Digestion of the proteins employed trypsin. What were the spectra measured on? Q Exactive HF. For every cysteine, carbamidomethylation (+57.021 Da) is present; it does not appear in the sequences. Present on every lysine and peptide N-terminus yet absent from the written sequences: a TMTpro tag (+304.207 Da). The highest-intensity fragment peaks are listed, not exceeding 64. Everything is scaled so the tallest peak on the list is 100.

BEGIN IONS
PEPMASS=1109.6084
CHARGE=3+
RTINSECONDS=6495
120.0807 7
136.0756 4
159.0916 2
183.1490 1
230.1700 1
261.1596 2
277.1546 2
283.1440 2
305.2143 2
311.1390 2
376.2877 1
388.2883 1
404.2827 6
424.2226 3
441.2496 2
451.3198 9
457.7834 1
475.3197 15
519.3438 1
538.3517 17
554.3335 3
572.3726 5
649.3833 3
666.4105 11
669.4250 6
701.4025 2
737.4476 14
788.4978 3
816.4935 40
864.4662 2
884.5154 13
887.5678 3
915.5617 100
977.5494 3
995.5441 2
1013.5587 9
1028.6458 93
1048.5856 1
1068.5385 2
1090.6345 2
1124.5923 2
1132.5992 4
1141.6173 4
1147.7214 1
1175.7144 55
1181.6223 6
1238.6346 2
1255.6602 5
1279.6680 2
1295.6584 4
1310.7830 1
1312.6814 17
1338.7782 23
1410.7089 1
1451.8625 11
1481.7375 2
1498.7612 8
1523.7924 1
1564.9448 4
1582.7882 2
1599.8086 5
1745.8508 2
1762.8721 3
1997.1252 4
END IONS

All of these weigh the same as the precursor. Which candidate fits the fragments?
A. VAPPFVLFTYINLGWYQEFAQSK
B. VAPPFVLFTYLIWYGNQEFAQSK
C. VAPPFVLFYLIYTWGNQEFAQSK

Answer: C, VAPPFVLFYLIYTWGNQEFAQSK.

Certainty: near certain, 99%
Peak labels: 451.3198 = y1; 538.3517 = y2; 666.4105 = y3; 737.4476 = y4; 884.5154 = y5; 1013.5587 = y6; 1141.6173 = y7; 1255.6602 = y8; 1312.6814 = y9; 1498.7612 = y10; 1599.8086 = y11; 1762.8721 = y12; 404.2827 = b1; 475.3197 = b2; 572.3726 = b3; 669.4250 = b4; 816.4935 = b5; 915.5617 = b6; 1028.6458 = b7; 1175.7144 = b8; 1338.7782 = b9; 1451.8625 = b10; 1564.9448 = b11; 649.3833 = y3-NH3; 995.5441 = y6-H2O; 1124.5923 = y7-NH3; 1238.6346 = y8-NH3; 1295.6584 = y9-NH3; 1481.7375 = y10-NH3; 1582.7882 = y11-NH3; 1745.8508 = y12-NH3; 1997.1252 = b14-H2O; 376.2877 = a1; 788.4978 = a5; 887.5678 = a6; 1147.7214 = a8; 1310.7830 = a9; 261.1596 = internal-LF; 277.1546 = internal-YL; 283.1440 = internal-FY-CO; 311.1390 = internal-FY; 424.2226 = internal-LFY; 441.2496 = internal-PPFV; 554.3335 = internal-PPFVL; 701.4025 = internal-PPFVLF; 120.0807 = immonium F; 136.0756 = immonium Y; 159.0916 = immonium W; 305.2143 = cleaved tag